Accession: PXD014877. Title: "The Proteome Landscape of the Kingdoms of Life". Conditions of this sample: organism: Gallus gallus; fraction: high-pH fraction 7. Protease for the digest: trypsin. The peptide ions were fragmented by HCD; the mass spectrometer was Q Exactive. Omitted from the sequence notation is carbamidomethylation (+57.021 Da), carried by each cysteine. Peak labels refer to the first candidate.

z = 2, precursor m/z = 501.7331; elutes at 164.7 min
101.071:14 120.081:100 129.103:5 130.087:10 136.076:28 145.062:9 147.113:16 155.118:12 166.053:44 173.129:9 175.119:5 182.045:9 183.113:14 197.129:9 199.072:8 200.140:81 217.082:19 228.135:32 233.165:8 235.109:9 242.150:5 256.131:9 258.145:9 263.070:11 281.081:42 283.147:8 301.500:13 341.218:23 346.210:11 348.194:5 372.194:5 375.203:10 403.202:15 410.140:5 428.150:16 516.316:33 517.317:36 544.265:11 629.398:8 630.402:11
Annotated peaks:
  120.08 Imm-F
  136.08 Imm-Y
  166.05 y1
  200.14 a2
  217.08 y2-CH4SO
  228.14 b2
  235.11 internal AY
  263.07 y2-H2O
  281.08 y2
  341.22 b3
  348.19 internal LAY
  410.14 y3-H2O
  428.15 y3
Peptide call: NLLAYFDM[Oxidation] (confident, 99%)
Chemical formula: C46H67N9O14S | Calculated mass: 1001.4528 Da | Matched intensity: 57% | From protein: Aspartate aminotransferase, mitochondrial (GOT2, P00508) | Protein positions: 230-237 | Precursor neutral mass: 1001.452 Da | Stretches of unproven order: N1-L2, A4-Y5